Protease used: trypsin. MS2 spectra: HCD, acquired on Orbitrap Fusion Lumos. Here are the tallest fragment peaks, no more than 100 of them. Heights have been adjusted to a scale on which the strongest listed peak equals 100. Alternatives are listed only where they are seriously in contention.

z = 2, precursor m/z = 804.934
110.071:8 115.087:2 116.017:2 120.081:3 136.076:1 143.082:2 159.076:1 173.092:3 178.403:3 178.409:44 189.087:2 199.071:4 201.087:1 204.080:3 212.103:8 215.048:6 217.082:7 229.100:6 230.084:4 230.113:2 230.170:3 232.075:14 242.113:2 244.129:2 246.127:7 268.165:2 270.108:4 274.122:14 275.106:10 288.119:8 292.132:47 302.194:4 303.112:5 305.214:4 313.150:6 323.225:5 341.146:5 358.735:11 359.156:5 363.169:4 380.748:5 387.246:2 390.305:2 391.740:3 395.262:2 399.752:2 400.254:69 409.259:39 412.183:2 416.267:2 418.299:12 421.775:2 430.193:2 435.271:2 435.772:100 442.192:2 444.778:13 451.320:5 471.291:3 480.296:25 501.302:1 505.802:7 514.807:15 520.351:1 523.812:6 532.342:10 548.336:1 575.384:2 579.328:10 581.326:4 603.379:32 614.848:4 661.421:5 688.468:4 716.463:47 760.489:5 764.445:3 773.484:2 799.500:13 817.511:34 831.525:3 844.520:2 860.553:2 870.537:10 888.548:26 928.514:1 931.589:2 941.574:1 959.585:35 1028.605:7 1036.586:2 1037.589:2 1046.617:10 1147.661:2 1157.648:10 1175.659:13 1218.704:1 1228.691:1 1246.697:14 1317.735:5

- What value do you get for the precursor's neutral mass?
  The calculation (m/z − 1.00728) × 2 returns 1607.853 Da.

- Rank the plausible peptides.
  [+304.2071]-INALTAASEAAC[+57.0215]L (prob. 0.99)

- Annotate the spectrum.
  212.103: int(AAS-H2O), 230.113: int(AAS), 244.129: int(TAA), 270.108: int(ASE-H2O), 274.122: y2-H2O, 288.119: int(ASE), 292.132: y2, 303.112: int(AAC[+57.0215]), 305.214: tag ion, 359.156: int(AASE), 363.169: y3, 390.305: a1, 418.299: b1, 532.342: b2, 575.384: a3, 603.379: b3, 688.468: a4, 716.463: b4, 799.500: b5-H2O, 817.511: b5, 860.553: a6, 870.537: b6-H2O, 888.548: b6, 931.589: a7, 941.574: b7-H2O, 959.585: b7, 1028.605: b8-H2O, 1046.617: b8, 1147.661: a9, 1157.648: b9-H2O, 1175.659: b9, 1218.704: a10, 1228.691: b10-H2O, 1246.697: b10, 1317.735: b11

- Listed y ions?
  y2 and y3.

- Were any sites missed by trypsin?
  The peptide contains none.